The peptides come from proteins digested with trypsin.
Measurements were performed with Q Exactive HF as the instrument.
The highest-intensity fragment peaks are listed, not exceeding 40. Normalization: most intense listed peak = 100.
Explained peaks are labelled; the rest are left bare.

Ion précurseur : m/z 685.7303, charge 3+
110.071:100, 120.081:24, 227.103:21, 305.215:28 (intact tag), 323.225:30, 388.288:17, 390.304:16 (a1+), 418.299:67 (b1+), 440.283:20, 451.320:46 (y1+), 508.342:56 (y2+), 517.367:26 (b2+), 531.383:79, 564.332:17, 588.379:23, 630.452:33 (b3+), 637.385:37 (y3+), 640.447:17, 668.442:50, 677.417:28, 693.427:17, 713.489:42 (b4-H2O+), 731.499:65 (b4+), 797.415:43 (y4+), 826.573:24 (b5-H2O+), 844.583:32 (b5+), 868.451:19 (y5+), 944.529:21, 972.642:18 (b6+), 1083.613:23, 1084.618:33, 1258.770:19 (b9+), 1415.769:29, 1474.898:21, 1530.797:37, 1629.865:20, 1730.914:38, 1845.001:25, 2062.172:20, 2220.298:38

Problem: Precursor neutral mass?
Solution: Using (m/z − 1.00728) × 3, the mass is 2054.169 Da.

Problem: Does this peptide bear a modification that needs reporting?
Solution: Affirmative: a TMTpro tag on the N-terminus, carbamidomethylation on C10 and a TMTpro tag on K13.

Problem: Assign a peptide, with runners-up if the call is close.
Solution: (tmtpro)-LVLTLQTNAC(cam)EGK(tmtpro)
Probability: 99%
Next best: none found

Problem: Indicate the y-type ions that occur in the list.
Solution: y1, y2, y3, y4 and y5.

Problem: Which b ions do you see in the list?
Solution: b1, b2, b3, b4, b5, b6 and b9.

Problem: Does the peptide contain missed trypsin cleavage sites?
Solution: No missed cleavages.